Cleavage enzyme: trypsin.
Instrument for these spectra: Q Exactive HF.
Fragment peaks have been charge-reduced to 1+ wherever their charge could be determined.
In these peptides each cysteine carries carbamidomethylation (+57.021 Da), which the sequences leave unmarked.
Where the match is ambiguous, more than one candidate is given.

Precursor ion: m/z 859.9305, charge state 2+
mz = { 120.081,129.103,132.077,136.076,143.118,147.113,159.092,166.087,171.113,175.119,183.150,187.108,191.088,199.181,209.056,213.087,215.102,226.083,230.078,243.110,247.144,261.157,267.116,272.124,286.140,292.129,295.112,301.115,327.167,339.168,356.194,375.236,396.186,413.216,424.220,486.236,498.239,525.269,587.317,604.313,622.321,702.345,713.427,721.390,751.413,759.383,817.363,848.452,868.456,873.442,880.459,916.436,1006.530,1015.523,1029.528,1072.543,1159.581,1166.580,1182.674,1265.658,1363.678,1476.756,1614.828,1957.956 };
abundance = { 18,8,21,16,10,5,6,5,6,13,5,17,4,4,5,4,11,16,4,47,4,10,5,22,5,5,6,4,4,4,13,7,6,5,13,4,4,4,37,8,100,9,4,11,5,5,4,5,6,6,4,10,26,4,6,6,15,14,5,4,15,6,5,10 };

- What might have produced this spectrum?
  NQLGFSGFFVPTYGGK
Confidence in the match: 99%

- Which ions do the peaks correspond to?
  622.321	y6
243.110	b2
120.081	immonium F
187.108	y2-NH3
136.076	immonium Y
226.083	b2-NH3
1363.678	y13
1159.581	y11
424.220	y4
356.194	b3
721.390	y7
261.157	y3
143.118	int. LG-CO
604.313	y6-H2O
129.103	y1-H2O
1072.543	y10
396.186	b4-NH3
868.456	y8
1476.756	y14
171.113	int. LG
147.113	y1
292.129	int. GFS
413.216	b4
1015.523	y9
339.168	b3-NH3
525.269	y5
247.144	int. FV

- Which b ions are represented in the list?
  b2, b3 and b4.

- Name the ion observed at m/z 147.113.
  At m/z 147.113: y1, corresponding to the last residue (K), charge 1+.

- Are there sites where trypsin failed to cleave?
  No site was missed.

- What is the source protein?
  Cytochrome c biogenesis protein CcsB (ccsB, A0ABY3Z3D2), residues 372 to 387.